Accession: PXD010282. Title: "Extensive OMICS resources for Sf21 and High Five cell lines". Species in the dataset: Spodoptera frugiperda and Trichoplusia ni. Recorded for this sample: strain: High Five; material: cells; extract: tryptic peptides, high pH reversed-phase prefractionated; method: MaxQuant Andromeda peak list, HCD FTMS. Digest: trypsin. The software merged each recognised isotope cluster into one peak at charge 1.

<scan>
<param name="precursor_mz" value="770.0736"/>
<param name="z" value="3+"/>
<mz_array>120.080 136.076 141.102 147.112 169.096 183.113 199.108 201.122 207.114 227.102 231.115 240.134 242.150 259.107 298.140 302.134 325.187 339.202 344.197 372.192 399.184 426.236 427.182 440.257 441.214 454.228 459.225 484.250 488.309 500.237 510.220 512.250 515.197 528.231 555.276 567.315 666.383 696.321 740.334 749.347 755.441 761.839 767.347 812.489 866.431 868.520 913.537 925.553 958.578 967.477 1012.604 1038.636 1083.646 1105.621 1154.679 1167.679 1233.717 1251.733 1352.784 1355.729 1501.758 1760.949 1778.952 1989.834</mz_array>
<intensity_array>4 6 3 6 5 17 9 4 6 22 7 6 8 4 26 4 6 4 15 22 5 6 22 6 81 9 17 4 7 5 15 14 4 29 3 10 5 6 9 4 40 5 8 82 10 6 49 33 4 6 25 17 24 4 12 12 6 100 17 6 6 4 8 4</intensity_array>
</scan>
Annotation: {"147.112": "y1 +K", "488.309": "y4 +ELV", "812.489": "y7 +PNI", "913.537": "y8 +T", "1012.604": "y9 +V", "1083.646": "y10 +A", "1154.679": "y11 +A", "1251.733": "y12 +P", "1352.784": "y13 +T", "1778.952": "y17", "259.107": "b2 +[-17.0265]-QF", "372.192": "b3 +I", "459.225": "b4 +S", "1233.717": "y12-H2O", "1760.949": "y17-H2O", "441.214": "b4-H2O", "512.250": "b5-H2O", "231.115": "a2", "344.197": "a3", "141.102": "internal-AP-CO", "169.096": "internal-AP", "183.113": "internal-IS-H2O", "199.108": "internal-TP", "201.122": "internal-IS", "227.102": "internal-PE", "240.134": "internal-PAA", "242.150": "internal-AAV", "298.140": "internal-APE", "302.134": "internal-AET", "325.187": "internal-PNI", "339.202": "internal-PAAV", "426.236": "internal-TPNI", "427.182": "internal-PEAE", "454.228": "internal-PNIE", "528.231": "internal-PEAET", "567.315": "internal-PNIEL", "666.383": "internal-PNIELV", "120.080": "imm(F)"}
Putative IDs:
1) [-17.0265]-QFISAPEAETPAAVTPNIELVK [99%]
Modifications: cyclisation to pyroglutamate on the N-terminus
Chemical formula: C105H166N24O34
Error: -0.4 ppm
Matched intensity: 75%
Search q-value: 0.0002
From protein: Eukaryotic translation initiation factor 4 gamma 3 isoform X1 (LOC113495640, A0A7E5VPR5)
Species: Trichoplusia ni